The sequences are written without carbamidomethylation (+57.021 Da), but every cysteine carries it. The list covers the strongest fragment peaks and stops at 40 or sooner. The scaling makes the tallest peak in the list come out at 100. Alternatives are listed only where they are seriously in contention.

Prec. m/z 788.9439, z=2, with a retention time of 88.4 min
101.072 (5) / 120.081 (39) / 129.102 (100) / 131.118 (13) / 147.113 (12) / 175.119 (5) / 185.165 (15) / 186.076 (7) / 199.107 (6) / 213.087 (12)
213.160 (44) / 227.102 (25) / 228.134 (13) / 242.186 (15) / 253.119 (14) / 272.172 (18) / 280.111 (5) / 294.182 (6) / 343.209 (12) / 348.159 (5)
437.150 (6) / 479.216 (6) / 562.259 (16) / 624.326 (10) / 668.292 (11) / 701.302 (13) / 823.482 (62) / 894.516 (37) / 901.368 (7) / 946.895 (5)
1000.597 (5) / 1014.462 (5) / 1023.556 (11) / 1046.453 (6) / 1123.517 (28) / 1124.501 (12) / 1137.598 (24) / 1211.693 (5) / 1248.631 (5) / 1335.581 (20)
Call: VLVQNEAPLQAAAPR
How sure: 0.99
Elemental formula: C69H117N21O21
Monoisotopic mass: 1575.8733 Da
Intensity explained: 37%
Backbone bonds with an ion: 8 of 14
Protein match: Cadherin-15 (CDH15, F7HB21)
Matched peaks: 101.072 imm Q, 175.119 y1, 185.165 a2, 213.160 b2, 272.172 y2, 343.209 y3, 624.326 y12-18(2+), 823.482 y8, 894.516 y9, 1023.556 y10, 1137.598 y11, 1248.631 y12-17

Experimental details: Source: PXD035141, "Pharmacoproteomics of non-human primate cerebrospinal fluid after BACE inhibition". organism=Macaca mulatta. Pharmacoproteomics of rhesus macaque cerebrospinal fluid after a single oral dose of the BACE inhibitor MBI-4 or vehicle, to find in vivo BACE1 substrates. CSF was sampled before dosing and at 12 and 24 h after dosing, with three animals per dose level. Digestion enzyme: trypsin. The spectra come from Q Exactive, and fragmentation was by HCD.